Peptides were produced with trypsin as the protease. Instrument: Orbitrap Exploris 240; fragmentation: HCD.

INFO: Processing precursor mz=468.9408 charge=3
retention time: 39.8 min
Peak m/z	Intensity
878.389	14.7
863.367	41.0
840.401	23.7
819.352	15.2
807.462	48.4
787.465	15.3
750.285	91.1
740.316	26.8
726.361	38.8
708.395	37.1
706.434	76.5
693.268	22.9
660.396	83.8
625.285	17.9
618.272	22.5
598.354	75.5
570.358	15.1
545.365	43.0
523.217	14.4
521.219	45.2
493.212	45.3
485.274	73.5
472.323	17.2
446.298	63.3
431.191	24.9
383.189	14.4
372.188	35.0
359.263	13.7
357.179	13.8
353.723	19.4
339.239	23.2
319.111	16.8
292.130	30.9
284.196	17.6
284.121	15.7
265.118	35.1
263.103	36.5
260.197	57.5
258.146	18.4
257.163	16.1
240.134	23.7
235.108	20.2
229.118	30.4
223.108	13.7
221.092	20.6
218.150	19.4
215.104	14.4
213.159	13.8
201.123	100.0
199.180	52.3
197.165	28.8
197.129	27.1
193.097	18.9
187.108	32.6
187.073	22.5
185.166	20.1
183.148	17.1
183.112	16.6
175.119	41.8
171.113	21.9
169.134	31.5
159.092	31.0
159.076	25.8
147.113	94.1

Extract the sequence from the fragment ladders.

The precursor at m/z 468.9408 with charge 3+ has a neutral mass of 1403.801 Da.

Starting from water plus a proton (19.018), the y series reads from the C-terminus:
y1 147.113: +128.095 = K
y2 260.197: +113.084 = L/I
y3 359.263: +99.066 = V
y4 446.298: +87.035 = S
y5 545.365: +99.067 = V
y6 660.396: +115.031 = D
y7 807.462: +147.066 = F
Whole peptide (MH+) minus the last y ion: 597.35 = unidentified residues

Series: b; read from: N-terminus; start: a proton (1.007):
b2 257.163: +256.156 = tentatively K + Q, order unknown
b3 372.188: +115.025 = D
b4 485.274: +113.086 = L/I
b5 598.354: +113.080 = L/I

Sequence with mass gaps: <gap 256.156>DLLFDVSVLK. Leu and Ile weigh the same, so both are written L.

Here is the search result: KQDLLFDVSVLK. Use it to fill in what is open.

256.156 = KQ (calculated 256.154)
The peptide's calculated mass is 1403.802 Da.

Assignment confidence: almost certain
Fragment annotation:
147.113	y1
260.197	y2
359.263	y3
446.298	y4
545.365	y5
660.396	y6
807.462	y7
257.163	b2
372.188	b3
485.274	b4
598.354	b5
240.134	b2-NH3
570.358	a5
357.179	QDL internal